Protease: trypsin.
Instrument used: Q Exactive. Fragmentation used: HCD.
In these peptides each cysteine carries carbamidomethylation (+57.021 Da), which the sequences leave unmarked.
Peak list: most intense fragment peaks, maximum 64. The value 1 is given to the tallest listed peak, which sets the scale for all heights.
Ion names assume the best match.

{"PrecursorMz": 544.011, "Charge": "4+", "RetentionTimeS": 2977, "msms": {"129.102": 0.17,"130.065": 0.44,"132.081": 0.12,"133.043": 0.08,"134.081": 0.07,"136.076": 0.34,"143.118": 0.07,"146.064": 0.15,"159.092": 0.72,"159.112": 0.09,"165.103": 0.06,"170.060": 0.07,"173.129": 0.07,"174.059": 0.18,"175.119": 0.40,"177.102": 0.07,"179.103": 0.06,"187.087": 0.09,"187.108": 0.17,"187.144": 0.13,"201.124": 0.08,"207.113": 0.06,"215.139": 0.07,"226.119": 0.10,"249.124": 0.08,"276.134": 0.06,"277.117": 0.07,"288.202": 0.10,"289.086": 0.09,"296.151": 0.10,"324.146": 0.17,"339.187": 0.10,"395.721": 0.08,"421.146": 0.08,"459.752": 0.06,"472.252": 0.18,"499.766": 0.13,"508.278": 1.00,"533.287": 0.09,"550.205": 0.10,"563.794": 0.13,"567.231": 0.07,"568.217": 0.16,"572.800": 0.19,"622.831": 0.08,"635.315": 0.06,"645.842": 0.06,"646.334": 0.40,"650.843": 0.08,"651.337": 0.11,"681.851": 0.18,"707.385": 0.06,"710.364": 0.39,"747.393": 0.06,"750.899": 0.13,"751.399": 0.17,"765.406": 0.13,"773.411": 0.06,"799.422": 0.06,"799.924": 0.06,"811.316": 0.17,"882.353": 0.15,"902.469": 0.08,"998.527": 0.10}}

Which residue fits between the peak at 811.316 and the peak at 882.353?
The gap comes to 71.037. The residue that fits is alanine (A), residue mass 71.037.

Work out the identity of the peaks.
immonium W: 159.09
SL-CO internal: 173.13
y1: 175.12
SL internal: 201.12
PQ internal: 226.12
FQ[Deamidated]-CO internal: 249.12
GAF internal: 276.13
FQ[Deamidated] internal: 277.12
a2: 296.15
b2: 324.15
y8(3+): 339.19
y6(2+): 395.72
y7(2+): 459.75
y8-NH3(2+): 499.77
y8(2+): 508.28
b4-H2O: 550.21
y9-H2O(2+): 563.79
b4: 568.22
y9(2+): 572.80
y10(2+): 646.33
y11(2+): 681.85
y12(2+): 710.36
y6-NH3: 773.41
b6: 811.32
b7: 882.35
y8-NH3: 998.53

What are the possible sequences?
1. HWN[Deamidated]EWGAFQ[Deamidated]PQMQSLRR, probable, 95%

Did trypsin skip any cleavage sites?
Count: 1. Location: after R16.

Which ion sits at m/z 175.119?
That's y1 at m/z 175.119, in other words the last residue (R), charge 1+.